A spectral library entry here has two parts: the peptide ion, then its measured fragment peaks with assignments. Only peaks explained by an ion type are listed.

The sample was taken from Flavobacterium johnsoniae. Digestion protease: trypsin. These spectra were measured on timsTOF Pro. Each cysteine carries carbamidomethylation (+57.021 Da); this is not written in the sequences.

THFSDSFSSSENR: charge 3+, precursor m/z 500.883
239.11 37 b2
272.14 14 y2-17
322.14 13 internal-SFS
409.17 12 internal-SFSS
437.17 24 internal-FSDS
455.20 8 b8^2
473.22 7 b4
505.24 12 y4
574.25 12 y5-18
588.24 25 b5
592.27 62 y5
657.27 70 b6-18
675.27 71 b6
679.30 100 y6
804.33 19 b7-18
822.34 23 b7
913.40 2 y8
Assignment confidence: high

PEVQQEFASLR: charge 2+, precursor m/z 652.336
227.10 3 b2
326.17 4 b3
375.23 1 y3
446.27 6 y4
454.23 6 b4
593.34 5 y5
722.38 4 y6
832.43 3 y7-18
850.44 11 y7
858.41 2 b7
929.43 2 b8
961.47 3 y8-17
978.50 7 y8
979.50 7 y8+i
1077.57 13 y9
1206.61 3 y10
1303.66 100 precursor
Assignment confidence: high

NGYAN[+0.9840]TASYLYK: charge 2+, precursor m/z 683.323
307.14 3 a3
310.18 5 y2
317.13 11 b3-18
318.11 8 b3-17
335.13 65 b3
364.19 3 y6-17^2
375.15 3 internal-N[+0.9840]TAS
406.17 9 b4
423.26 16 y3
516.25 3 y9^2
586.32 9 y4
588.79 3 y10-18^2
597.79 6 y10^2
617.29 3 y11-18^2
673.36 8 y5
674.31 5 precursor-18^2
674.82 12 precursor-17^2
744.39 56 y6
845.44 33 y7
960.47 63 y8
1013.51 6 y9-18
1031.51 100 y9
1176.57 3 y10-18
1194.58 6 y10
1251.59 3 y11
Assignment confidence: high

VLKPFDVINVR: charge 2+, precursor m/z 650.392
388.23 2 y3
484.28 5 y4-17
501.32 7 y4
535.31 2 y9-18^2
544.31 21 y9^2
600.39 4 y5
600.86 4 y10^2
641.87 5 precursor-17^2
715.42 3 y6
862.48 7 y7
959.53 100 y8
Assignment confidence: high

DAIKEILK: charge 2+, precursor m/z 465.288
260.19 7 y2
300.15 3 b3
353.22 3 internal-IKE-18
355.27 3 y3-18
356.22 2 internal-EIL
371.23 11 internal-IKE
372.25 4 y6^2
373.28 14 y3
428.25 7 b4
456.77 17 precursor-17^2
484.32 14 y4-18
502.32 35 y4
529.30 7 a5
539.28 20 b5-18
540.26 3 b5-17
557.29 54 b5
612.42 3 y5-18
630.42 100 y5
642.38 9 a6
652.37 4 b6-18
670.38 67 b6
725.49 3 y6-18
743.50 51 y6
766.43 3 b7-17
783.47 9 b7
814.54 4 y7
Assignment confidence: high